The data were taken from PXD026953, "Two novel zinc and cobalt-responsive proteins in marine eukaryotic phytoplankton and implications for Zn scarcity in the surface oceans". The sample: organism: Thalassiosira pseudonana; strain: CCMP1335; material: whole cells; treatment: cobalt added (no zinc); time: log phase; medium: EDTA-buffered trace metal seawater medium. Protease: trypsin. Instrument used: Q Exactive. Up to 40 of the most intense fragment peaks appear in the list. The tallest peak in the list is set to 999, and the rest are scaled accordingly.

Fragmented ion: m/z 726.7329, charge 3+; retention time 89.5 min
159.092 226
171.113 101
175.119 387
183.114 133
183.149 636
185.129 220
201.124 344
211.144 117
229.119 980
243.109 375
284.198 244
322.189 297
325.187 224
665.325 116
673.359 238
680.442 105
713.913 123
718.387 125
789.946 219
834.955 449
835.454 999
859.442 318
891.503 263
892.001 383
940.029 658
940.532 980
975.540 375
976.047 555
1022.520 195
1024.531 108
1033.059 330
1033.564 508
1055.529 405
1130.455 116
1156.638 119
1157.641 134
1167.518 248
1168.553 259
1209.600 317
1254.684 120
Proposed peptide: IDAPINELRPIEVGTSQGLR
Probability: 90%
PTMs: none
Chemical formula: C94H160N28O31
Mass error: -1.6 ppm
Explained intensity: 52%
Bonds covered: 8 of 19
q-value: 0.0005
Neutral mass: 2177.177 Da
Identified fragments:
y1	175.119
a2	201.124
b2	229.119
internal PIN	325.187
y7	718.387
y15++	834.955
y16++	891.503
y16++ iso1	892.001
y17++	940.029
y17++ iso1	940.532
y18++	975.540
y18++ iso1	976.047
y19++	1033.059
y19++ iso1	1033.564
y11	1156.638
y11 iso1	1157.641